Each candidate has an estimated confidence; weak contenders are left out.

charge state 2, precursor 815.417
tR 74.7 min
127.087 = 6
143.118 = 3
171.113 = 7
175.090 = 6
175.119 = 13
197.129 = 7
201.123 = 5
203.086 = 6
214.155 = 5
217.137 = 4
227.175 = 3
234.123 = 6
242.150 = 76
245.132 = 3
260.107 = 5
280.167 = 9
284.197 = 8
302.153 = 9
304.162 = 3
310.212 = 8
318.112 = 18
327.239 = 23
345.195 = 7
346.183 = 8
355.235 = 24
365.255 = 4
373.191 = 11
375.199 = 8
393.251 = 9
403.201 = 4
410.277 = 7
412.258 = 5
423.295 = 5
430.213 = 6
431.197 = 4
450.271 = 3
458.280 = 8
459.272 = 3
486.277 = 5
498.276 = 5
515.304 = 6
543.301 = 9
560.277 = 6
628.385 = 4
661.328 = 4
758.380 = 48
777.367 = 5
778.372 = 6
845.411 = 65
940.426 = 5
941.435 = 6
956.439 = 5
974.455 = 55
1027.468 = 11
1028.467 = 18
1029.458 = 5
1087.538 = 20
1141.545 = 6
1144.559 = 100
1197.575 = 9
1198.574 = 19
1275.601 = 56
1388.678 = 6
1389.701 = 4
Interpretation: AGLLMGLESPTGQAER, 99%
Mods: none; Monoisotopic mass: 1628.8192 Da; Explained intensity: 70%; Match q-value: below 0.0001; Source protein: Peptidase M16 domain protein (Pden_4314, A1BA34); Species: Paracoccus denitrificans; Neutral mass: 1628.819 Da
Fragment matches:
1144.559: y11+
242.150: b3+
845.411: y8+
1275.601: y12+
974.455: y9+
758.380: y7+
355.235: b4+
327.239: a4+
1087.538: y10+
175.119: y1+
543.301: b6+
302.153: int LMG
458.280: a5+
375.199: y3+
284.197: int GLL
171.113: int GL
515.304: a6+
1388.678: y13+
560.277: y5+
956.439: y9-H2O+
486.277: b5+
214.155: a3+
661.328: y6+
217.137: int LM-CO
227.175: int LL
304.162: y2+
143.118: int GL-CO
245.132: int LM
Probably mixed in: AMDIGLSYC[Carbamidomethyl]SAIGGGR/2 at m/z 814.38, with b2+ 203.086, b3+ 318.112, y4+ 346.183, b4+ 431.197, y5+ 459.272, y8+ 777.367, y9+ 940.426, y10+ 1027.468, y12+ 1197.575

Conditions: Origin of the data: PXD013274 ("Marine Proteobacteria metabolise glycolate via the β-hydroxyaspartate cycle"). Biological source: Paracoccus denitrificans PD1222. Sample conditions: strain: PD1222; material: cells; time: mid-exponential phase; extract: SDS lysate, tryptic peptides (SP3). The peptides result from digestion with trypsin. The spectra were recorded on Q Exactive.